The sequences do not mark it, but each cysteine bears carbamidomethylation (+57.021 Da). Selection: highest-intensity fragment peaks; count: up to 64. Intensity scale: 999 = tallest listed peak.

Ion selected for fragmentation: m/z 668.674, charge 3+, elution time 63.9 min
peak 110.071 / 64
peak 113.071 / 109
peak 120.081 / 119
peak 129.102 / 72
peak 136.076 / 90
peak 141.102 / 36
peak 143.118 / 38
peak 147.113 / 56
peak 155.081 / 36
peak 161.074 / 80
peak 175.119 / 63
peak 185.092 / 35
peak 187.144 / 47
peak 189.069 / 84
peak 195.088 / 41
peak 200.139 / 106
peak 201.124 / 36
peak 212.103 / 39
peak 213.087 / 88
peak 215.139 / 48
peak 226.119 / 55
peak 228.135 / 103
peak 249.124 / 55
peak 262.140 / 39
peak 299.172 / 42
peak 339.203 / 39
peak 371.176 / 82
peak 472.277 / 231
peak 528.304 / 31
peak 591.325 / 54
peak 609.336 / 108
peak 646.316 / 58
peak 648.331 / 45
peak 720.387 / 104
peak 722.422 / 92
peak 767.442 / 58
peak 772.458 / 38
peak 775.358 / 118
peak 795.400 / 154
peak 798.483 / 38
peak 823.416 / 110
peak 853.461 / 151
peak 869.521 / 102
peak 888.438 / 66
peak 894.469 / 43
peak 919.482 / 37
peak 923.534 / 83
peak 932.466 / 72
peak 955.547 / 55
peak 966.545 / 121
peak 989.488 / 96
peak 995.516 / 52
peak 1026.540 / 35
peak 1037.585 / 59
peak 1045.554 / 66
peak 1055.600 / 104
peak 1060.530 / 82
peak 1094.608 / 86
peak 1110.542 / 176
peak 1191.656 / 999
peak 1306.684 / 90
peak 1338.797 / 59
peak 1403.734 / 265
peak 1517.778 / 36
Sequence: GMLNANPDPGALMIHPLDK - high
Chemical formula: C87H142N24O26S2; Share of listed intensity explained: 55%; Stretches of unproven order: G1-M2, L3-A5, P16-L17
Assigned peaks: 110.071 = H immonium, 129.102 = y1-H2O, 147.113 = y1, 155.081 = internal PG, 161.074 = a2, 185.092 = internal PD-CO, 189.069 = b2, 200.139 = internal LN-CO, 212.103 = internal NP, 213.087 = internal PD, 226.119 = internal PGA, 228.135 = internal LN, 262.140 = y2, 299.172 = internal LNA, 339.203 = internal PGAL, 472.277 = y4, 591.325 = y5-H2O, 609.336 = y5, 722.422 = y6, 853.461 = y7, 966.545 = y8, 1037.585 = y9, 1094.608 = y10, 1191.656 = y11, 1306.684 = y12, 1403.734 = y13, 1517.778 = y14

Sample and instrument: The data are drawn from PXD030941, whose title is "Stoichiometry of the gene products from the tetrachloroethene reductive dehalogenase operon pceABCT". Cleavage enzyme: trypsin. Recorded on Orbitrap Exploris 480.